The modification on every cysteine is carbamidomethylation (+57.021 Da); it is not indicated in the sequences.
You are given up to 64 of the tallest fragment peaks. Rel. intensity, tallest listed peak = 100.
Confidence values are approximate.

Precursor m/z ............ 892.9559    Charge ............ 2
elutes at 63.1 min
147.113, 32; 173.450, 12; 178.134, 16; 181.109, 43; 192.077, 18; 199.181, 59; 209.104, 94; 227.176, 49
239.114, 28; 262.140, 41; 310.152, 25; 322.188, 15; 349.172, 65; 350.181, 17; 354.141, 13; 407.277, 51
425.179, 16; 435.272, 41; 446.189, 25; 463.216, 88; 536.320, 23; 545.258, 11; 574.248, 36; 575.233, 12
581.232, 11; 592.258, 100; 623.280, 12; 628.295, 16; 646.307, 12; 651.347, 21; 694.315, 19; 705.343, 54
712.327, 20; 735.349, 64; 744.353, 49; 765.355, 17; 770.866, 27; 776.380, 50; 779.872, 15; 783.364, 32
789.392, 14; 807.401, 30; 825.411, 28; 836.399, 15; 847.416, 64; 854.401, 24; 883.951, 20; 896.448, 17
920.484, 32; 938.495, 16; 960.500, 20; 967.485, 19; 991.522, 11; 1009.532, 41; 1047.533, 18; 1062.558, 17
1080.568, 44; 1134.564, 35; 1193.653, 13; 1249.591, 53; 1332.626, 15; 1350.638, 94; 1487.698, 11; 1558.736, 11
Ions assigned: 147.11 (y1 +K); 262.14 (y2 +D); 349.17 (y3 +S); 463.22 (y4 +N); 592.26 (y5 +E); 705.34 (y6 +I); 776.38 (y7 +A); 847.42 (y8 +A); 960.50 (y9 +I); 1047.53 (y10 +S); 1134.56 (y11 +S); 1249.59 (y12 +D); 1350.64 (y13 +T); 1487.70 (y14 +H); 744.35 (y14^2); 1558.74 (y15 +A); 779.87 (y15^2); 227.18 (b2 +II); 435.27 (b4 +AH); 536.32 (b5 +T); 651.35 (b6 +D); 825.41 (b8 +SS); 938.50 (b9 +I); 1009.53 (b10 +A); 1080.57 (b11 +A); 1193.65 (b12 +I); 446.19 (y4-NH3); 574.25 (y5-H2O); 575.23 (y5-NH3); 1332.63 (y13-H2O); 735.35 (y14-H2O^2); 770.87 (y15-H2O^2); 807.40 (b8-H2O); 920.48 (b9-H2O); 991.52 (b10-H2O); 1062.56 (b11-H2O); 199.18 (a2); 407.28 (a4); 883.95 (parent-H2O^2); 181.11 (int(AH-CO)); 209.10 (int(AH)); 239.11 (int(HT)); 310.15 (int(AHT)); 322.19 (int(IAH)); 354.14 (int(HTD)); 425.18 (int(AHTD))
Interpretation: IIAHTDSSIAAIENSDK (confidence 0.99)
Molecular formula: C75H125N21O29 | Backbone bonds with an ion: 15 of 16 | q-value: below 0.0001 | Protein match: GMP synthase [glutamine-hydrolyzing] (guaA, Q8RDR4) | Organism: Fusobacterium nucleatum

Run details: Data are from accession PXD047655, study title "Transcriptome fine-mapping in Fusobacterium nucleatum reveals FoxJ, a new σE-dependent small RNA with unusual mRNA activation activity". Material from Fusobacterium nucleatum subsp. nucleatum ATCC 23726 was analysed. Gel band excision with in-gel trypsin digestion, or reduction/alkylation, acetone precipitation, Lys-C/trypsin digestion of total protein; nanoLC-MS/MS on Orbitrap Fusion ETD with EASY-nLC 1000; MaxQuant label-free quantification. Experimental condition: strain: ATCC 23726; material: cells; genome: NZ_CP028109.1. Protease used: trypsin. Spectra from Orbitrap Fusion, fragmentation method HCD.